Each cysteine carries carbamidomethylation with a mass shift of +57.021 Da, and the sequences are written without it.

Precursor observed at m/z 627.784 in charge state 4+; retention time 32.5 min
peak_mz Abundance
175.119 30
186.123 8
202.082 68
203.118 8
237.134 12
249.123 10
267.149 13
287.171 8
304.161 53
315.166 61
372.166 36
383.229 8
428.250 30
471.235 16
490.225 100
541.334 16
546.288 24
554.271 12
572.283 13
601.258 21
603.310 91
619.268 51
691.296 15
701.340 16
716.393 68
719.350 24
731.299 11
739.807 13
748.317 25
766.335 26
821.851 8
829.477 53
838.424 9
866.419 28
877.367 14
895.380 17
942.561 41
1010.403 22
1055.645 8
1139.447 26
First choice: YAHVTFFFNGGKEDEFEGEER (high, 99%)
Modifications: none
Elemental formula: C114H154N28O37
Calculated monoisotopic mass: 2507.1030 Da
Bond coverage: 15 of 20
Protein match: 2,3-bisphosphoglycerate-independent phosphoglycerate mutase (gpmI, B6EHF5)
Observed mass: 2507.107 Da
Order not fixed by the main ion series: Y1-H3, G10-K12, G18-E19
Ions assigned: 175.119 is y1, 186.123 is int(GK), 237.134 is int(HV), 249.123 is int(TF), 304.161 is y2, 315.166 is int(GKE), 372.166 is b3, 471.235 is b4, 490.225 is y4, 554.271 is b5-18, 572.283 is b5, 601.258 is y5-18, 619.268 is y5, 691.296 is y12^2, 701.340 is b6-18, 719.350 is b6, 739.807 is y13-17^2, 748.317 is y13^2, 766.335 is y6, 821.851 is y14^2, 838.424 is a7, 866.419 is b7, 877.367 is y7-18, 895.380 is y7, 1010.403 is y8, 1139.447 is y9

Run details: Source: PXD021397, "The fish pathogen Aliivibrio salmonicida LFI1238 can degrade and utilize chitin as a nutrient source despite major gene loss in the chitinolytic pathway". Biological source: Aliivibrio salmonicida LFI1238. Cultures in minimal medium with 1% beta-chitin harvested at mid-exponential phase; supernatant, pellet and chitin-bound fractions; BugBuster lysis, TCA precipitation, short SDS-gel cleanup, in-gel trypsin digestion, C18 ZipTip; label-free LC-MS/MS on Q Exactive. Conditions of this sample: strain: LFI1238; medium: minimal medium with 1% beta-chitin as sole carbon source; time: mid-exponential phase. Digestion enzyme: trypsin. How were the spectra acquired? On Q Exactive, using HCD.